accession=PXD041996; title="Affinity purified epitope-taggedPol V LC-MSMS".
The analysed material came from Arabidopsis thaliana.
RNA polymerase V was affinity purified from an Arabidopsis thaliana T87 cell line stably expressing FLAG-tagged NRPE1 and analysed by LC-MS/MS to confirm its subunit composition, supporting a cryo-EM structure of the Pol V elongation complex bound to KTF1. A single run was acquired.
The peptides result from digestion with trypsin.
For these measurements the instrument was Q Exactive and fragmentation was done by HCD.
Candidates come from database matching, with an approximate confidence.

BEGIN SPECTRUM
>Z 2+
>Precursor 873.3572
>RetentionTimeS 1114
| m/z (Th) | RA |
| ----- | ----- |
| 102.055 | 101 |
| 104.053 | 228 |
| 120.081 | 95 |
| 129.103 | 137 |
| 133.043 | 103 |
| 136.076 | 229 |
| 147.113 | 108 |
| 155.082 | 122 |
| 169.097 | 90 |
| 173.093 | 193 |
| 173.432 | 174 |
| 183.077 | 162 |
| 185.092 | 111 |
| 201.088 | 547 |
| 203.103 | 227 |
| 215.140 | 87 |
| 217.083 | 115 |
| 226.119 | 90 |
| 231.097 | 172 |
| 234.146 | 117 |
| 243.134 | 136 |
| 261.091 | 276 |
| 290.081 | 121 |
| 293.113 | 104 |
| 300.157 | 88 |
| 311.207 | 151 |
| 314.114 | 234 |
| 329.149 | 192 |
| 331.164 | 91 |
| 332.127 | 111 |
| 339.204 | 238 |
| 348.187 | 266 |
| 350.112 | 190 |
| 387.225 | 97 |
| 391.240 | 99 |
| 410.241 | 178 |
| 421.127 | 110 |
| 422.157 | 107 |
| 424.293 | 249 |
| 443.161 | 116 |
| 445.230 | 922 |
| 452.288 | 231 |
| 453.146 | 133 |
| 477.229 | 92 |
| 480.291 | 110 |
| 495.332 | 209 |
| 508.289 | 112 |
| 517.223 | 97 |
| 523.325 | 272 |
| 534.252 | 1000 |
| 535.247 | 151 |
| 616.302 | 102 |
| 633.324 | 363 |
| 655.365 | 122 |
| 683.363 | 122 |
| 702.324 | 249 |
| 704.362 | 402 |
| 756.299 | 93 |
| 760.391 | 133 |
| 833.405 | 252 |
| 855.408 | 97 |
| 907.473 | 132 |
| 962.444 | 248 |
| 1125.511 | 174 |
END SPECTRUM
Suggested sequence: EAMEC[+57.0215]YEEAVGENSK
Certainty: secure
Molecular formula: C70H108N18O30S2
Monoisotopic mass: 1744.6920 Da
Mass error: +4.5 ppm
Matched intensity: 52%
Cleavages seen: 12 of 14
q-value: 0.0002
Measured neutral mass: 1744.700 Da
Residues the ladder does not order: E1-A2, E4-C5
Fragment matches: {"534.252": "y(5)", "201.088": "b(2)", "704.362": "y(7)", "633.324": "y(6)", "261.091": "int(ME)", "348.187": "y(3)", "833.405": "y(8)", "962.444": "y(9)", "314.114": "b(3)-H2O", "136.076": "immonium Y", "104.053": "immonium M", "173.093": "a(2)", "1125.511": "y(10)", "183.077": "b(2)-H2O", "129.103": "y(1)-H2O", "453.146": "int(EC[+57.0215]Y)", "290.081": "int(EC[+57.0215])", "234.146": "y(2)", "443.161": "b(4)-H2O", "332.127": "b(3)", "147.113": "y(1)", "422.157": "int(YEE)", "293.113": "int(YE)", "133.043": "immonium C(cam)", "616.302": "y(6)-NH3", "102.055": "a(1)", "517.223": "y(5)-NH3", "477.229": "y(4)", "331.164": "y(3)-NH3", "300.157": "int(EAV)"}